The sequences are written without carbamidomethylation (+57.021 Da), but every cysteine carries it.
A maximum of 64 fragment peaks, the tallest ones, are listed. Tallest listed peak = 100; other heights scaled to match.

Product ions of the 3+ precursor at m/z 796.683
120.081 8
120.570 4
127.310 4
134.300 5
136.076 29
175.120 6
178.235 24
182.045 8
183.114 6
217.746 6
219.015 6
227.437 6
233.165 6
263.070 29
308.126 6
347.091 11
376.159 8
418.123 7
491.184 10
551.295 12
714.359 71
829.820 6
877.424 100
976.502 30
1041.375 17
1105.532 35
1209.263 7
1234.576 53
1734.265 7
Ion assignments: {"120.08": "imm. F", "136.08": "imm. Y", "175.12": "y1", "263.07": "b2", "376.16": "b3", "491.18": "b4", "551.30": "y4", "714.36": "y5", "877.42": "y6", "976.50": "y7", "1041.38": "b9", "1105.53": "y8", "1234.58": "y9"}
Call: DM(ox)LDYTGNDLEEVYYQTFR (firm, 99%)
Mods: oxidation on M2
Formula: C105H150N24O38S
Calculated mass: 2387.0264 Da
Explained intensity: 78%
Cleavages seen: 11 of 18
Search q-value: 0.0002
Source protein: Ubiquitin-protein ligase E3A (LOC113507639, A0A7E5WZL9)
Residues: 702-720
Taxon: Trichoplusia ni
Order not fixed by the main ion series: D1-M2, Y5-D9, Q16-F18

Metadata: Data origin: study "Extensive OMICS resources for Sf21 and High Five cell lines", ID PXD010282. The study covers Spodoptera frugiperda and Trichoplusia ni. Protease for the digest: trypsin. Charge deconvolution was applied to those fragments whose charge was readable.